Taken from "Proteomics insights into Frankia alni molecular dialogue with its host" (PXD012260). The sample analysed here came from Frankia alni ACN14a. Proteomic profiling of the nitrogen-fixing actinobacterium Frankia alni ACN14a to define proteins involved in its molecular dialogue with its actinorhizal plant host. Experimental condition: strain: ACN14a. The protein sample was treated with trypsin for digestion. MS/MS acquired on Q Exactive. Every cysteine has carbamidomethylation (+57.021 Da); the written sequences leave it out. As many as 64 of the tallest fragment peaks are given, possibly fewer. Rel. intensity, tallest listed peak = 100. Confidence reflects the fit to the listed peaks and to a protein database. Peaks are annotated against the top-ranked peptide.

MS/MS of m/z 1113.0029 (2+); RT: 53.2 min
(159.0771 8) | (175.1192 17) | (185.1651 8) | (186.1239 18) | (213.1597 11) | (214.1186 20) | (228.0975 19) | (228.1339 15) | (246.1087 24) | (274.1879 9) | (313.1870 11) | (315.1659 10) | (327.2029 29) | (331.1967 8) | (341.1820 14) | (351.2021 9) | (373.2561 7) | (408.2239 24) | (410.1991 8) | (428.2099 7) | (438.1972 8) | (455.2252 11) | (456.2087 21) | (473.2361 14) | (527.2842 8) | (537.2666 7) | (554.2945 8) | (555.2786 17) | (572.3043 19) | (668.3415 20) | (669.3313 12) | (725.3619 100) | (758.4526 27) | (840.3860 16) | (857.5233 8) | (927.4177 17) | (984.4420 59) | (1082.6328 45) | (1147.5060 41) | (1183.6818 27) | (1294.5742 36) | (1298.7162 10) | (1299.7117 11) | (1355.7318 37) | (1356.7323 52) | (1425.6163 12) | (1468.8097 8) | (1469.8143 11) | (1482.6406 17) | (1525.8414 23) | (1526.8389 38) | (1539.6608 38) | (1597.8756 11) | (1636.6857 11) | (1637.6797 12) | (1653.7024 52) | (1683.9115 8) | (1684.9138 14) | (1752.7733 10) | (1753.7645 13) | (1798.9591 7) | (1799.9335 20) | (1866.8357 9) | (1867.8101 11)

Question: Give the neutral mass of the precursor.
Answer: The m/z less the proton mass (1.00728), all multiplied by 2, is 2223.991 Da.

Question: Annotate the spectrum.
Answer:
351.2021,y3
408.2239,y4
668.3415,y6
725.3619,y7
840.3860,y8
927.4177,y9
984.4420,y10
1147.5060,y11
1294.5742,y12
1425.6163,y13
1482.6406,y14
1539.6608,y15
1653.7024,y16
1752.7733,y17
159.0771,b2
246.1087,b3
473.2361,b5
572.3043,b6
228.0975,b3-H2O
341.1820,b4-H2O
455.2252,b5-H2O
456.2087,b5-NH3
554.2945,b6-H2O
555.2786,b6-NH3
1637.6797,b17-NH3
186.1239,int. NV-CO
214.1186,int. NV
228.1339,int. IN
315.1659,int. SIN
327.2029,int. INV
1753.7645,y17 13C

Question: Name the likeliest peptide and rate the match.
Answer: TGSINVNGGMFYGSDGPYGGFK
Assignment confidence: 99%
Lower-ranked matches: none

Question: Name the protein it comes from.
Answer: Aldehyde dehydrogenase (FRAAL3552, Q0RJW5), residues 451 to 472.